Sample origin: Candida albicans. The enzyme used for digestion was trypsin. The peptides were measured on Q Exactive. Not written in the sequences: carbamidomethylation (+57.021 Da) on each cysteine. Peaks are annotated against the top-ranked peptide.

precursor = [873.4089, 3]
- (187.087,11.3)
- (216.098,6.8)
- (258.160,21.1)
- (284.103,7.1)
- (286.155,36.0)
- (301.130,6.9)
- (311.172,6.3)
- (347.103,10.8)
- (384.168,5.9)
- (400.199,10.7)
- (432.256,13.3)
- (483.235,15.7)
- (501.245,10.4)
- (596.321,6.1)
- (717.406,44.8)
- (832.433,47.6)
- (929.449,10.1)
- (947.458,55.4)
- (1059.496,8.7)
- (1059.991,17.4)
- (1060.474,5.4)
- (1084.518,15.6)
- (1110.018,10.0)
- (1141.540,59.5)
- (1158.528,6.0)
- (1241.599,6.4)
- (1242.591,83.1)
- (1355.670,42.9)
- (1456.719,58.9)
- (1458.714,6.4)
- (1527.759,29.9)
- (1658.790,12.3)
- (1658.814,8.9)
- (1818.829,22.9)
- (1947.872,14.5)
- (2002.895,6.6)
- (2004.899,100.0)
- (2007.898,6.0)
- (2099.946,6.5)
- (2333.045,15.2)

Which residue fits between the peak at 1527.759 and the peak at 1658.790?
Observed 131.031, residue mass 131.040, matched to methionine (M).

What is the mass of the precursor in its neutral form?
Computed: 2617.205 Da. Method: (m/z − 1.00728) × 3.

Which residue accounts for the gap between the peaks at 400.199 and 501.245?
With a residue mass of 101.048, threonine (T) matches the gap of 101.046.

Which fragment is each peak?
int NT = 216.098, a2 = 258.160, b2 = 286.155, int WN = 301.130, int GEC = 347.103, b3 = 400.199, y4 = 432.256, b4-H2O = 483.235, b4 = 501.245, b5-H2O = 596.321, y6 = 717.406, y7 = 832.433, y8-H2O = 929.449, y8 = 947.458, y19^2 = 1059.496, y19^2 isotope = 1059.991, y9 = 1084.518, y20^2 = 1110.018, y10 = 1141.540, y21-NH3^2 = 1158.528, y11 = 1242.591, y12 = 1355.670, y13 = 1456.719, y14 = 1527.759, y15 = 1658.790, y16 = 1818.829, y17 = 1947.872, y18 = 2004.899, y19-H2O = 2099.946, y21 = 2333.045

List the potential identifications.
VWNTIGECMATLTGHN[Deamidated]DWVSAVR - 0.99

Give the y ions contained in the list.
y4, y6, y7, y8, y9, y10, y11, y12, y13, y14, y15, y16, y17, y18, y19, y20 and y21.

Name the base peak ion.
The ion at m/z 2004.899 is y18, corresponding to the last 18 residues (GECMATLTGHNDWVSAVR), charge 1+.

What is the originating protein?
Small ribosomal subunit protein RACK1 (ASC1, P83774), residues 134 to 156.